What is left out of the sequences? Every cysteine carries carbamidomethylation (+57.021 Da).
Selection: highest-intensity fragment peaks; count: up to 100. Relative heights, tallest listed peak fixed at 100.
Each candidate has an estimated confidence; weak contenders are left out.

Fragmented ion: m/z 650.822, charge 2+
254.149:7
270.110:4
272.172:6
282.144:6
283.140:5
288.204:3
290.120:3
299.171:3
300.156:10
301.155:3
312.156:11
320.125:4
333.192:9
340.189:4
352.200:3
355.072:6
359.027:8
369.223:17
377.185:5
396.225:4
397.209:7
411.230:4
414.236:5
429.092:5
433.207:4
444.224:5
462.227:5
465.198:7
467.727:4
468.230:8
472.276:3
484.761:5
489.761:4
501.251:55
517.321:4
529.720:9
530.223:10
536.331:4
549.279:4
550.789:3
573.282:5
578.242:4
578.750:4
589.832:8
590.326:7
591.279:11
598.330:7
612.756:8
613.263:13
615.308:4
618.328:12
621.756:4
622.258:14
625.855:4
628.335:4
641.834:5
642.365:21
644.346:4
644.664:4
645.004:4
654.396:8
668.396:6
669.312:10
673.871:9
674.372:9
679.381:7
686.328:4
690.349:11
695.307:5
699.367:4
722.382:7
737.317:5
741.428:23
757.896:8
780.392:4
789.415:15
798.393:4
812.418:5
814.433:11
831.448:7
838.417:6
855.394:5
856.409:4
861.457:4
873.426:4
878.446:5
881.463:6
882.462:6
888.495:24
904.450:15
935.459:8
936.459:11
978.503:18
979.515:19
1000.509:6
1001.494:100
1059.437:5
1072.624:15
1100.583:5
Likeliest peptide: EAVPDVVEEWK
Estimated probability: 0.99
Formula: C59H89N13O20; Monoisotopic mass: 1299.6347 Da; Bond coverage: 7 of 10; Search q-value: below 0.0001; Source protein: YdhG-like domain-containing protein (MXAN_5406, Q1D1C0); Location: 40-50; Measured neutral mass: 1299.629 Da; Stretches of unproven order: E1-A2, W10-K11
Fragment ions: 333.192 (y2); 591.279 (y4); 690.349 (y5); 789.415 (y6); 904.450 (y7); 1001.494 (y8); 501.251 (y8(2+)); 550.789 (y9(2+)); 300.156 (b3); 397.209 (b4); 444.224 (y3-H2O); 282.144 (b3-H2O); 312.156 (VPD internal); 669.312 (PDVVEE internal)

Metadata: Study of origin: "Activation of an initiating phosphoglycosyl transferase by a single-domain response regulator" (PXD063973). Sample organism: Myxococcus xanthus DK 1622. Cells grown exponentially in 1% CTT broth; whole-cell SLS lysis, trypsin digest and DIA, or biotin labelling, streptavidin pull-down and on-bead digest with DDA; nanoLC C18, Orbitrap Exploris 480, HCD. Recorded for this sample: strain: DK1622 background; material: cells. The peptides come from proteins digested with trypsin. Acquired on Orbitrap Exploris 480 with HCD.